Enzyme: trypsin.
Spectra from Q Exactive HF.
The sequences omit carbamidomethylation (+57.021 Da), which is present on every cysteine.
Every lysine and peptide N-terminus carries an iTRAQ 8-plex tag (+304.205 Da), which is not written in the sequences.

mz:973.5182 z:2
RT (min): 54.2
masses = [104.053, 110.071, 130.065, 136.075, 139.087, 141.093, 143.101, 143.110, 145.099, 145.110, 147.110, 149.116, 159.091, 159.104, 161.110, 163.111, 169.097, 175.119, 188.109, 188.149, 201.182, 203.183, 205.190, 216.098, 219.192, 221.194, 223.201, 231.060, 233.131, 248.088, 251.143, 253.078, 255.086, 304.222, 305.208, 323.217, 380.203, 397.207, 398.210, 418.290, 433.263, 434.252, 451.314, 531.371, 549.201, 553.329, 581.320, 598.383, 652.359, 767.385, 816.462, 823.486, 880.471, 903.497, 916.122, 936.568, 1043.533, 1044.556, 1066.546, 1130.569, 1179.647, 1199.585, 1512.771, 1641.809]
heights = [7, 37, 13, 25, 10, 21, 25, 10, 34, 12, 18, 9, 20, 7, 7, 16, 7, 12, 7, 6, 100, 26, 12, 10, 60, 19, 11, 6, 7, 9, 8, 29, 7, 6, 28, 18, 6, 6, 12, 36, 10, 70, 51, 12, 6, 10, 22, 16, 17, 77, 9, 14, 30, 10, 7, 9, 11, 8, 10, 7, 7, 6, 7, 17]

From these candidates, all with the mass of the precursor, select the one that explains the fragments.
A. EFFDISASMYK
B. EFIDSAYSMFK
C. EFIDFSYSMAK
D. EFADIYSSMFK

EFADIYSSMFK (D).

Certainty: 0.99
Peaks accounted for: b4 767.385; b1 434.252; y1 451.314; b5 880.471; Imm-Y 136.075; b2 581.320; b3 652.359; y2 598.383; b6 1043.533; a2 553.329; y5 903.497; y6 1066.546; y4 816.462; b7 1130.569; y7 1179.647; y10 1512.771; Imm-M 104.053; b8-18 1199.585